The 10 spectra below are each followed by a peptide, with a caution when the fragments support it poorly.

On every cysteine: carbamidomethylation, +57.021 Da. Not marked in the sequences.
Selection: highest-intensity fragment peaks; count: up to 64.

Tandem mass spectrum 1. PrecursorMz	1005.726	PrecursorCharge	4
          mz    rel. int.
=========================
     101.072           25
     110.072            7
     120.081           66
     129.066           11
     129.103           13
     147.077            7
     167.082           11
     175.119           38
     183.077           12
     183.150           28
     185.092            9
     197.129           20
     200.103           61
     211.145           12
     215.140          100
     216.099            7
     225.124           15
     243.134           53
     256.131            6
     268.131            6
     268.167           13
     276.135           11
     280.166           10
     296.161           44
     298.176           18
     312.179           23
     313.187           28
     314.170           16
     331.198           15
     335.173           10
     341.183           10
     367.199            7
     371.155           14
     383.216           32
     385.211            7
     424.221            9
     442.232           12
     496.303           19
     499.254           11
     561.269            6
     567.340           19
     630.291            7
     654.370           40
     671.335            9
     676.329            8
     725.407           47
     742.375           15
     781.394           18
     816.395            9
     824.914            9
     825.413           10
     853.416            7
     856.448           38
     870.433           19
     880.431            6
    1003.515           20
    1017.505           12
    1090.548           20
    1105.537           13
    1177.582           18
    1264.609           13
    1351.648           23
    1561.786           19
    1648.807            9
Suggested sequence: EIAQPTGDKTAAQFSVS[+79.9663]PSTFQSPISSSSFMASALAHR, probability 30%; EIAQPTGDKT[+79.9663]AAQFSVSPSTFQSPISSSSFMASALAHR, probability 25%; EIAQPT[+79.9663]GDKTAAQFSVSPSTFQSPISSSSFMASALAHR, probability 15%; EIAQPTGDKTAAQFS[+79.9663]VSPSTFQSPISSSSFMASALAHR, probability 10%; anything else, probability 20%
Assigned peaks (best match): y1 +R 175.119 | y2 +H 312.179 | y3 +A 383.216 | y4 +L 496.303 | y5 +A 567.340 | y6 +S 654.370 | y7 +A 725.407 | y8 +M 856.448 | y9 +F 1003.515 | y9^3 335.173 | y10 +S 1090.548 | y11 +S 1177.582 | y12 +S 1264.609 | y13 +S 1351.648 | y13^2 676.329 | y15 +PI 1561.786 | y15^2 781.394 | y16 +S 1648.807 | y16^2 824.914 | b2 +EI 243.134 | b3 +A 314.170 | b4 +Q 442.232 | y16-NH3^2 816.395 | y17-NH3^2 880.431 | b2-H2O 225.124 | b3-H2O 296.161 | b4-H2O 424.221 | a2 215.140 | internal-PS-H2O 167.082 | internal-PI-CO 183.150 | internal-PS 185.092 | internal-AQ 200.103 | internal-PI 211.145 | internal-QS 216.099 | internal-PTG 256.131 | internal-QF 276.135 | internal-SPI-H2O 280.166 | internal-SPI 298.176 | internal-IAQ 313.187 | internal-PTGD 371.155 | internal-SPIS 385.211 | internal-PTGDK 499.254 | internal-PSTFQ 561.269 | imm. Q 101.072 | imm. H 110.072 | imm. F 120.081 | y16^2+i 825.413

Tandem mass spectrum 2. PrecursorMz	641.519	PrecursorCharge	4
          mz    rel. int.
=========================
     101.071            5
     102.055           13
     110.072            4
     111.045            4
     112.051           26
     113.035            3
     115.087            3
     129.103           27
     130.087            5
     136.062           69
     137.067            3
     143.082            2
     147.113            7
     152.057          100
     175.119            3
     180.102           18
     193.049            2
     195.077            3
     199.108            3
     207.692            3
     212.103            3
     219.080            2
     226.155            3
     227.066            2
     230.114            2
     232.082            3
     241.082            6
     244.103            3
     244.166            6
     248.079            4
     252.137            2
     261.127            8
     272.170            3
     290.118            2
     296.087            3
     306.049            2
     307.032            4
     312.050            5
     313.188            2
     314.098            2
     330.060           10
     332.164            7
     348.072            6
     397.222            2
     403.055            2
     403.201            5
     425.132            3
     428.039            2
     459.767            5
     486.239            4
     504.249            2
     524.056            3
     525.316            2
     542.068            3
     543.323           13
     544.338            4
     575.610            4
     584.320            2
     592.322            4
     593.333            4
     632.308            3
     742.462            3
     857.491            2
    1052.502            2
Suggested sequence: LM[+15.9949]AATQEES[+79.9663]DEEM[+15.9949]EDAKPNGKK, probability 90%
Assigned peaks: y1 +K 147.113 | y5 543.323 | y5^2 272.170 | y7 +AK 742.462 | y8 +D 857.491 | b2 +LM[+15.9949] 261.127 | b3 +A 332.164 | b4 +A 403.201 | b5 +T 504.249 | b6 +Q 632.308 | y1-H2O 129.103 | y1-NH3 130.087 | b5-H2O 486.239 | imm. Q 101.071 | imm. E 102.055

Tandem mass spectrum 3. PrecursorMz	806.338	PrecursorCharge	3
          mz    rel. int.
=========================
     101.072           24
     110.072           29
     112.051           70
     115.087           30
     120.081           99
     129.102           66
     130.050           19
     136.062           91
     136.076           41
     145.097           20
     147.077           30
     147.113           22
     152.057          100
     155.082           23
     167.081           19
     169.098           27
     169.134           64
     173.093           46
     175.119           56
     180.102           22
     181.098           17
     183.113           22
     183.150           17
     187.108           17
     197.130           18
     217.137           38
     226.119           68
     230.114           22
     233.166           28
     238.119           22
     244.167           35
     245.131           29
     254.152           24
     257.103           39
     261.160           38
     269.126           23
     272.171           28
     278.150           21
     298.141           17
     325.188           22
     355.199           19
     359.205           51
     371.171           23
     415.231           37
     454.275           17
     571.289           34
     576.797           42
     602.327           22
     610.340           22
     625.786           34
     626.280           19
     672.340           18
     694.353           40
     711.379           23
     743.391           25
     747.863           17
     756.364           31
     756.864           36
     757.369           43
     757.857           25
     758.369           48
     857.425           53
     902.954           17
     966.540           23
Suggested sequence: [-17.0265]-QGT[+79.9663]FPGNLSRT[+79.9663]PSSTATPDSPR, probability 10%; [-17.0265]-QGT[+79.9663]FPGNLSRTPSS[+79.9663]TATPDSPR, probability 5%; [-17.0265]-QGT[+79.9663]FPGNLSRTPSST[+79.9663]ATPDSPR, probability 5%; [-17.0265]-QGT[+79.9663]FPGNLSRTPS[+79.9663]STATPDSPR, probability 5%; anything else, probability 75%
Assigned peaks (best match): y1 +R 175.119 | y2 +P 272.171 | y3 +S 359.205 | y3^2 180.102 | y5 +PD 571.289 | y6 +T 672.340 | imm. Q 101.072 | imm. F 120.081

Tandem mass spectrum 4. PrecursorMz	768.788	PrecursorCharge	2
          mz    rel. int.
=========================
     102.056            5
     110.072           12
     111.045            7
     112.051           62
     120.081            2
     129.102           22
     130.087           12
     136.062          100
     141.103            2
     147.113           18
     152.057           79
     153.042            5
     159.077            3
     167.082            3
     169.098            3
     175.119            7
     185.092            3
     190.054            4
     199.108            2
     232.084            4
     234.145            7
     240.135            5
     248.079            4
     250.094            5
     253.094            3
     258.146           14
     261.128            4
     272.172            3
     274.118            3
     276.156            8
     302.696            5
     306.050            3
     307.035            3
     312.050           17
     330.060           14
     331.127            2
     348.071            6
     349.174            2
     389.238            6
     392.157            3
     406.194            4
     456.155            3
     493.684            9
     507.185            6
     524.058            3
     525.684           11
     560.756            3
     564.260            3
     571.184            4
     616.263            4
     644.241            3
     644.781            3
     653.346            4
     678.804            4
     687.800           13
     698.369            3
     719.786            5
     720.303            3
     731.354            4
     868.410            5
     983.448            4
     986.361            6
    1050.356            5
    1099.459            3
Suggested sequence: [+42.0106]-M[+15.9949]EHDHS[+79.9663]ASDIEK, probability 60%; [+42.0106]-M[+15.9949]EHDHSAS[+79.9663]DIEK, probability 40%
Assigned peaks (best match): y1 +K 147.113 | y2 +E 276.156 | y3 +I 389.238 | b1 +[+42.0106]-M[+15.9949] 190.054 | b3 +EH 456.155 | b4 +D 571.184 | y1-H2O 129.102 | y1-NH3 130.087 | y2-H2O 258.146 | y7-H3PO4 731.354 | y8-H3PO4 868.410 | y9-H3PO4 983.448 | y10-H3PO4^2 560.756 | b3-CH4SO 392.157 | b4-CH4SO 507.185 | b5-CH4SO 644.241 | b9-H3PO4 1050.356 | b9-H3PO4^2 525.684 | imm. E 102.056 | imm. H 110.072

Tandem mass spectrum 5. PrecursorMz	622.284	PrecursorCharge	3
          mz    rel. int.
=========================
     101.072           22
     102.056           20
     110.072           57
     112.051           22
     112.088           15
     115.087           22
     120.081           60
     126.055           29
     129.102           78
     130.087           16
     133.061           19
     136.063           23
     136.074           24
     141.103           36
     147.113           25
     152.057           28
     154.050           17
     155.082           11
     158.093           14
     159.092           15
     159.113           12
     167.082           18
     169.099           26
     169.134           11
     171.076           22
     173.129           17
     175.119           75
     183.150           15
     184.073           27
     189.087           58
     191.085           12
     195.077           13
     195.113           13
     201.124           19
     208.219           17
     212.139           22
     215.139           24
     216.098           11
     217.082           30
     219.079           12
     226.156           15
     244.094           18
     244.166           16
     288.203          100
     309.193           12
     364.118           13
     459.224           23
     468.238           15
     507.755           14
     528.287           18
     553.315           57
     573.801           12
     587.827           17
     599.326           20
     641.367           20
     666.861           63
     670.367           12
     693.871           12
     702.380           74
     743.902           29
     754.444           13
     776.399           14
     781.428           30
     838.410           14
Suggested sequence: SEM[+15.9949]ASAS[+79.9663]PARPALSHTR, probability 90%
Assigned peaks: y1 +R 175.119 | y7 781.428 | y10^2 +PAR 553.315 | b2 +SE 217.082 | b3 +M[+15.9949] 364.118 | y1-NH3 158.093 | y11-H3PO4^2 587.827 | y13-H3PO4^2 666.861 | y14-H3PO4^2 702.380 | a2 189.087 | imm. E 102.056 | imm. H 110.072 | imm. R-NH3 112.088

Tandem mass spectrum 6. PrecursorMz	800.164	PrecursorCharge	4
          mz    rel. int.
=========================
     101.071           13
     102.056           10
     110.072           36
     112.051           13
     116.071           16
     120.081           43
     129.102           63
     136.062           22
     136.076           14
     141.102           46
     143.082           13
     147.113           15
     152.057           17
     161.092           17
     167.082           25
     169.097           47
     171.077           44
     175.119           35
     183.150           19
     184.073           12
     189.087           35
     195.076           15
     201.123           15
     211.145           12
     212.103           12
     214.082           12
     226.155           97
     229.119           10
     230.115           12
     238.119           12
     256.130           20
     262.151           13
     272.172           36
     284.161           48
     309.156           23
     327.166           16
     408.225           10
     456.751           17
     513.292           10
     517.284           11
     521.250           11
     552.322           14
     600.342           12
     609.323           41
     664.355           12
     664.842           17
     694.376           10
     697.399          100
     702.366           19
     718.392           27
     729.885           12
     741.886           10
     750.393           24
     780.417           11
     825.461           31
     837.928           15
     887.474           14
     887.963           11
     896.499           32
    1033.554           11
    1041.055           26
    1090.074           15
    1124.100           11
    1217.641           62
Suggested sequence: STLPASAPKPS[+79.9663]PPIVDLTQPSHAQPGPAISR, probability 80%; STLPAS[+79.9663]APKPSPPIVDLTQPSHAQPGPAISR, probability 5%
Assigned peaks (best match): y1 +R 175.119 | y2 +S 262.151 | y6 600.342 | y7 +P 697.399 | y8 +Q 825.461 | y9 +A 896.499 | y10 +H 1033.554 | y10^2 517.284 | y12 +PS 1217.641 | y12^2 609.323 | y15^2 +LTQ 780.417 | y16^2 +D 837.928 | y17^2 +V 887.474 | y20^2 +PPI 1041.055 | y20^3 694.376 | b2 +ST 189.087 | y13-H2O^2 664.355 | y13-NH3^2 664.842 | y22-H3PO4^2 1124.100 | b2-H2O 171.077 | b3-H2O 284.161 | a2 161.092 | internal-PA-CO 141.102 | internal-PA 169.097 | internal-LP-CO 183.150 | internal-IS 201.123 | internal-LP 211.145 | internal-TQ-H2O 212.103 | internal-PK 226.155 | internal-DL 229.119 | internal-TQ 230.115 | internal-PAS-H2O 238.119 | internal-PAS 256.130 | internal-TQP-H2O 309.156 | internal-TQP 327.166 | internal-PSHAQ 521.250 | imm. Q 101.071 | imm. H 110.072

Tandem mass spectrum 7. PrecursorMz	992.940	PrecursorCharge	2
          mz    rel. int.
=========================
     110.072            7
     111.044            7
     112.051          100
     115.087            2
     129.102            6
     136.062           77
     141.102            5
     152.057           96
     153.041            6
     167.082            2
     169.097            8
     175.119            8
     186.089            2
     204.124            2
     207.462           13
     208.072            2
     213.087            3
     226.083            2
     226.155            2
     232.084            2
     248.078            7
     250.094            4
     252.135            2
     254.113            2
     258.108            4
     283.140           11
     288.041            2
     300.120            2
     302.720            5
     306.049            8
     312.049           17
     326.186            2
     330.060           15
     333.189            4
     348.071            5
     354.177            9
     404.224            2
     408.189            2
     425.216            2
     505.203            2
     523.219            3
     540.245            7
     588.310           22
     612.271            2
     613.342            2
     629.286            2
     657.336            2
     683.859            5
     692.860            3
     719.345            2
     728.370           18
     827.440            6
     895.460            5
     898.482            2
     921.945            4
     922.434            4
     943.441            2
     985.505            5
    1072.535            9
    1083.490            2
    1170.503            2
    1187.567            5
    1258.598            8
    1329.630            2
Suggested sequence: SSTPANAADSSAVAS[+79.9663]PSASAR, probability 90%
Assigned peaks: y1 +R 175.119 | y3 +SA 333.189 | y4 +A 404.224 | y6 +PS 588.310 | y11 1083.490 | y12 +S 1170.503 | b7 629.286 | y7-H3PO4 657.336 | y8-H3PO4 728.370 | y9-H3PO4 827.440 | y10-H3PO4 898.482 | y11-H3PO4 985.505 | y12-H3PO4 1072.535 | y13-H3PO4 1187.567 | y14-H3PO4 1258.598 | y15-H3PO4 1329.630 | b3-H2O 258.108 | b6-H2O 540.245 | b7-NH3 612.271

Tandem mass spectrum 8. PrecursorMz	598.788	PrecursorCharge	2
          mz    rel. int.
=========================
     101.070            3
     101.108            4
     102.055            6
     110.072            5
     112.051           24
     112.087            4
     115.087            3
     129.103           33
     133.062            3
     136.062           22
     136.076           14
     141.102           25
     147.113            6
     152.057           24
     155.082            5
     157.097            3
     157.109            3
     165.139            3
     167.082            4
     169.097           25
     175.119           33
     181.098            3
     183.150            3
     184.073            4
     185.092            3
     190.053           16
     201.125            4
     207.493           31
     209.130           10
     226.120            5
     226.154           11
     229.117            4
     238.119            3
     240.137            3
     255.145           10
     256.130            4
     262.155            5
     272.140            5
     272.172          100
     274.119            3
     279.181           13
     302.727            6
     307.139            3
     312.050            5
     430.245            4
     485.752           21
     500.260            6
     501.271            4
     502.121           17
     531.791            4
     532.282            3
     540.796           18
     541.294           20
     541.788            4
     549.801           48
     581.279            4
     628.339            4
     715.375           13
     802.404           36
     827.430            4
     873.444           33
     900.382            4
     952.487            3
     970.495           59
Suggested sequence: KPASSSTVS[+79.9663]PR, probability 80%; KPASSS[+79.9663]TVSPR, probability 10%; KPASSST[+79.9663]VSPR, probability 5%
Assigned peaks (best match): y1 +R 175.119 | y2 +P 272.172 | y8 900.382 | b2 +KP 226.154 | y1-H2O 157.109 | y2-NH3 255.145 | y6-H3PO4 628.339 | y7-H3PO4 715.375 | y8-H3PO4 802.404 | y9-H3PO4 873.444 | y10-H3PO4 970.495 | y10-H3PO4^2 485.752 | b2-NH3 209.130 | b3-H2O 279.181 | b9-H3PO4 827.430 | a1 101.108 | p-H3PO4^2 549.801 | internal-PA-CO 141.102 | internal-PA 169.097 | internal-TV 201.125 | internal-PAS-H2O 238.119 | internal-PAS 256.130 | imm. R-NH3 112.087

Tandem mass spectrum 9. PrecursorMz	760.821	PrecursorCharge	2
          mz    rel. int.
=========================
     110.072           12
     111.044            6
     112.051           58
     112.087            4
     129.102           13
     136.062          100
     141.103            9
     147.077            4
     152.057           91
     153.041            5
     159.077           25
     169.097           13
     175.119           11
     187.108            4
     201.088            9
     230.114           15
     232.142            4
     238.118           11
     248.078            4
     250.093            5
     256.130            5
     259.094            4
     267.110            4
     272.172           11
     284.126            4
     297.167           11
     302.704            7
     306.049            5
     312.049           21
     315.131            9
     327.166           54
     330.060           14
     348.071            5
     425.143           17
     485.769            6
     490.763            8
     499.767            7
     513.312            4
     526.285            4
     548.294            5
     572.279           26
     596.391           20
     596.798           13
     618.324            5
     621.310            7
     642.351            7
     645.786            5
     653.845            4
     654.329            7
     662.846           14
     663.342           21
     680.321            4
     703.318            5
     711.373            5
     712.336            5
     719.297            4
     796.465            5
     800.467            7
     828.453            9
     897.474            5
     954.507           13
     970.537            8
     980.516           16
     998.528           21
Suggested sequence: RKVEESVS[+79.9663]TPAS[+79.9663]A, probability 70%; RKVEESVST[+79.9663]PAS[+79.9663]A, probability 25%
Assigned peaks (best match): y4 425.143 | b4 513.312 | b5 +E 642.351 | b7 +SV 828.453 | y2-H3PO4 159.077 | y3-H3PO4 230.114 | y4-H3PO4 327.166 | b6-H2O 711.373 | b8-H3PO4 897.474 | b9-H3PO4 998.528 | b9-H3PO4^2 499.767 | b10-H3PO4^2 548.294 | a7 800.467 | imm. R-NH3 112.087

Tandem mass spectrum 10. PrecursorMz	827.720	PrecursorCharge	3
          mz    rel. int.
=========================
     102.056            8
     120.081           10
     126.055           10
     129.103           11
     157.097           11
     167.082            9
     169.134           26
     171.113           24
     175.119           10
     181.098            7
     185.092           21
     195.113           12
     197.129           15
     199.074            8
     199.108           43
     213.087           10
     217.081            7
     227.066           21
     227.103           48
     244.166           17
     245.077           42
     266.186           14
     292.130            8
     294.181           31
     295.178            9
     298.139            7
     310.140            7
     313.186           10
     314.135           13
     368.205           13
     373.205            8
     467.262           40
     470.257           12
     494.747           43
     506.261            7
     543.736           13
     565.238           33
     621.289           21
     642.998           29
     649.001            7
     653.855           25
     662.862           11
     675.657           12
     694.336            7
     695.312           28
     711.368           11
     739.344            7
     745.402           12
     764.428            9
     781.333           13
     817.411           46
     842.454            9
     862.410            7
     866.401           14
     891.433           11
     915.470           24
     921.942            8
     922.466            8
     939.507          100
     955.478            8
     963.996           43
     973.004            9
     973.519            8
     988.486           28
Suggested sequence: [+42.0106]-TSPEPPVPDDQRT[+79.9663]PPPPTFAGR, probability 90%
Assigned peaks: y1 +R 175.119 | y7 745.402 | y7^2 373.205 | y8 +P 842.454 | y9 +P 939.507 | y9^2 470.257 | y15^2 866.401 | y12-H3PO4^2 653.855 | y12-NH3^2 694.336 | y13-H3PO4^2 711.368 | y15-H3PO4^2 817.411 | y17-H3PO4^2 915.470 | y18-H3PO4^2 963.996 | b2-H2O 213.087 | b3-H2O 310.140 | internal-PPV 294.181 | internal-SPE 314.135 | internal-PPVPD 506.261 | internal-PPVPDD 621.289 | imm. E 102.056 | imm. F 120.081

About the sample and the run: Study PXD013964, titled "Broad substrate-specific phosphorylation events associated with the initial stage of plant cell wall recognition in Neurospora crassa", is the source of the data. Material from Neurospora crassa was analysed. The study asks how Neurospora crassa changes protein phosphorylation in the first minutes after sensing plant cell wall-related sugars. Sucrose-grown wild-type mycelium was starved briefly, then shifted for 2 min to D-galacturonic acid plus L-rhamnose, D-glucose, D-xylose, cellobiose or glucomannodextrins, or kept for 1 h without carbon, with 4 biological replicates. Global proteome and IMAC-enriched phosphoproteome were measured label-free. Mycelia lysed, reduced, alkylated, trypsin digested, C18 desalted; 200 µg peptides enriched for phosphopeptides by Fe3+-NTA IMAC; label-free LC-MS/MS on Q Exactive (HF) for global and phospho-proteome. Enzyme: trypsin.